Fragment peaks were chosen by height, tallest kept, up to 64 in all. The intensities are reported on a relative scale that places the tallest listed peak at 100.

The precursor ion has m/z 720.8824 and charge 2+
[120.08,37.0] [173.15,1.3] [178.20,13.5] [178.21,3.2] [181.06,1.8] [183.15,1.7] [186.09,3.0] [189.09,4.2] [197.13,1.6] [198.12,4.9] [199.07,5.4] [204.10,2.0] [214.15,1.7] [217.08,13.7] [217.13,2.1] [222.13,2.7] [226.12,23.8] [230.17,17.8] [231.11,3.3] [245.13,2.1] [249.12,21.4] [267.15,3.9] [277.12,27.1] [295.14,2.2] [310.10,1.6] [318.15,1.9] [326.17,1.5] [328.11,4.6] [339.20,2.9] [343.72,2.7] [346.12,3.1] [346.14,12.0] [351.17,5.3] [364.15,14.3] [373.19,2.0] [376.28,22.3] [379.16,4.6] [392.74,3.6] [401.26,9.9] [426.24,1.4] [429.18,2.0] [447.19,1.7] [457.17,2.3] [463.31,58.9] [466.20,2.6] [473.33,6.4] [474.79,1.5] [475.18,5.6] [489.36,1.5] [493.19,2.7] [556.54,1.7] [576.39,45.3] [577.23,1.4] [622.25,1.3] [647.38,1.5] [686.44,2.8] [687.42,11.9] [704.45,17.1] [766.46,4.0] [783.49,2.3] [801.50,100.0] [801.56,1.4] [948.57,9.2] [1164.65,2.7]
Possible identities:
1. FESEFPQISK[TMT6plex] 0.99
Mods: a TMT 6/10/11-plex tag on K10
Formula: C64[13C]4H102N13[15N]O20
Calculated mass: 1439.7499 Da
Protein match: Histidine-rich glycoprotein (Hrg, Q9ESB3)
Residues: 508-517
Observed mass: 1439.750 Da
Order taken from the database: F1-E2
Peak assignments:
120.08 imm F
189.09 ES-CO internal
198.12 PQ-CO internal
199.07 ES-H2O internal
217.08 ES internal
217.13 FP-CO internal
226.12 PQ internal
230.17 tag ion
245.13 FP internal
249.12 a(2)
277.12 b(2)
328.11 ESE-H2O internal
339.20 PQI internal
346.12 ESE internal
346.14 b(3)-H2O
364.15 b(3)
373.19 FPQ internal
376.28 y(1)
392.74 y(5)-NH3++
401.26 y(5)++
426.24 PQIS internal
463.31 y(2)
474.79 y(6)++
475.18 b(4)-H2O
493.19 b(4)
576.39 y(3)
622.25 b(5)-H2O
686.44 y(4)-H2O
687.42 y(4)-NH3
704.45 y(4)
783.49 y(5)-H2O
801.50 y(5)
948.57 y(6)
1164.65 y(8)

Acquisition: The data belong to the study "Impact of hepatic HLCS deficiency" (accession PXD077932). This one is from Mus musculus. The sample: run type: fraction series; material: liver; genotype: Hlcs floxed; time: 24 h fasted; tmt mix: eGFP-injected control and iCre-injected Hlcs liver knockout; fraction: 16. The peptides result from digestion with trypsin. The peptide ions were fragmented by HCD; the mass spectrometer was Orbitrap Fusion Lumos.